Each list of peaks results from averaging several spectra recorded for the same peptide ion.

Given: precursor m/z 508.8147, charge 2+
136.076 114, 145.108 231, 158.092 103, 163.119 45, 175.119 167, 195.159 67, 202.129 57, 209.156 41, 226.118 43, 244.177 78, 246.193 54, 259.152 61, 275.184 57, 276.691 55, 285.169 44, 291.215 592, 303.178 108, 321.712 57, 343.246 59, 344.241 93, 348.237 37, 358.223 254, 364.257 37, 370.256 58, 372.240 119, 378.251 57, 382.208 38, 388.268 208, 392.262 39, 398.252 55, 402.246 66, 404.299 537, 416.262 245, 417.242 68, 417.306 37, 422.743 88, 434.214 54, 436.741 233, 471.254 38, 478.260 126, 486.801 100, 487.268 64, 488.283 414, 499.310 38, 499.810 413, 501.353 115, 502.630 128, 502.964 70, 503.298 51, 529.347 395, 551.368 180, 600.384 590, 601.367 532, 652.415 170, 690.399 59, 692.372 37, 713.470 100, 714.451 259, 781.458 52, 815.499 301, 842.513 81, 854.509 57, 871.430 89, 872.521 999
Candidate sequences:
1. [+144.1021]-GTLLALER [0.99]
Modified residues: an iTRAQ 4-plex tag on the N-terminus; Molecular formula: C42[13C]3H81N12[15N]O13; Theoretical neutral mass: 1015.6148 Da; Bond coverage: 7 of 7
Peaks accounted for: 145.108 (whole tag), 158.092 (y1-NH3), 175.119 (y1), 202.129 (b1), 275.184 (a2), 285.169 (b2-H2O), 303.178 (b2), 388.268 (a3), 398.252 (b3-H2O), 416.262 (b3), 417.242 (y3), 471.254 (y4-NH3), 488.283 (y4), 499.810 (precursor-H2O++), 501.353 (a4), 529.347 (b4), 600.384 (b5), 601.367 (y5), 713.470 (b6), 714.451 (y6), 815.499 (y7), 842.513 (b7)

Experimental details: Organism(s): Plasmodium falciparum. The fragmentation method was HCD.